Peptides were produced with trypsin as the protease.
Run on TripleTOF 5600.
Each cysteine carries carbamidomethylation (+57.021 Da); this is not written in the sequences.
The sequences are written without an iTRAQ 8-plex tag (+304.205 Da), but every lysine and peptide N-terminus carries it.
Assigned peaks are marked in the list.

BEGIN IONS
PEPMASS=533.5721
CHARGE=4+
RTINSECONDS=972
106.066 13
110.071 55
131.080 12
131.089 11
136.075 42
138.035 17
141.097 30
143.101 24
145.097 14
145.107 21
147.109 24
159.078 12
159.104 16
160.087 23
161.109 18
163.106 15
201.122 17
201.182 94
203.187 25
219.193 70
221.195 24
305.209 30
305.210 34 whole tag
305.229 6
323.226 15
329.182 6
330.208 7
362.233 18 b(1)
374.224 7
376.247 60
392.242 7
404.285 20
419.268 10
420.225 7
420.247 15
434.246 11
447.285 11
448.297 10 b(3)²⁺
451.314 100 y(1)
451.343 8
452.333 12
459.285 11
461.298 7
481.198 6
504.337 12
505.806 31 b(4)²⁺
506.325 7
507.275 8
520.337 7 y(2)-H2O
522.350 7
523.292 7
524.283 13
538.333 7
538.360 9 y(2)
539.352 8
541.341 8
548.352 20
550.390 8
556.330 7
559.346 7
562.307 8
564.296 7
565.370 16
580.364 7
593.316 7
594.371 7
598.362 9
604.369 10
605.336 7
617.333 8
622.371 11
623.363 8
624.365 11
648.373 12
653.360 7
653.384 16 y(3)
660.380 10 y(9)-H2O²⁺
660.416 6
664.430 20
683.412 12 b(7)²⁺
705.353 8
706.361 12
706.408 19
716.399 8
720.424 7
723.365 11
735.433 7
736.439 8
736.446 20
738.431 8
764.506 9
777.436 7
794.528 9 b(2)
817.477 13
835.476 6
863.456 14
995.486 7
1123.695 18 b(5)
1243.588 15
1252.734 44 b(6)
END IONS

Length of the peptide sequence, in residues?
Residues: 11.

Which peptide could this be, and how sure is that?
GKTDIELLDSK
Confidence: 0.99

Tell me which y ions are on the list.
y1, y2 and y3.

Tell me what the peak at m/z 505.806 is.
m/z 505.806 corresponds to b(4)²⁺, i.e. the first 4 residues (GKTD), charge 2+.

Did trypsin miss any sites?
The peptide has 1, after K2.

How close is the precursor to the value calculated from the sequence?
By calculation the m/z is 533.5739, which means an error of -3.3 ppm.